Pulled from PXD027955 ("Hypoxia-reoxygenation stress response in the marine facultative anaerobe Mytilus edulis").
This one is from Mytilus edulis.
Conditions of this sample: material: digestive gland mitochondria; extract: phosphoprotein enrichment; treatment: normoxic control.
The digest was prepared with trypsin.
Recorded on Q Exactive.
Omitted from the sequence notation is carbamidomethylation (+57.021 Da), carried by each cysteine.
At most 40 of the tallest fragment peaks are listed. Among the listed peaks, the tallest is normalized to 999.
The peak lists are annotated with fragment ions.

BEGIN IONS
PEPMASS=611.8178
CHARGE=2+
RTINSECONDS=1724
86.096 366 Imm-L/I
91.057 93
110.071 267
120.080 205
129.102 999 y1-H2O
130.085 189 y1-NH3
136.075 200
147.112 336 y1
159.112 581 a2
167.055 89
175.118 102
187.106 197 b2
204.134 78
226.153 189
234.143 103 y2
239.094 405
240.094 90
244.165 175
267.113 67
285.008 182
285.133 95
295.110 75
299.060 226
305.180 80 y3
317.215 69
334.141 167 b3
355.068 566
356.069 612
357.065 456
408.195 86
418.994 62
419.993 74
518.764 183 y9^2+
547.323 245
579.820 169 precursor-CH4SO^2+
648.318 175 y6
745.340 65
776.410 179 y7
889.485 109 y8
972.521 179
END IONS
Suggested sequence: SVM[Oxidation]IKDEVASK - 99%
Elemental formula: C51H91N13O19S | Monoisotopic mass: 1221.6275 Da | Matched intensity: 44% | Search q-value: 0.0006 | Taxon: Mytilus edulis | Neutral mass: 1221.621 Da | Order not shown by the fragments: S1-V2, D6-V8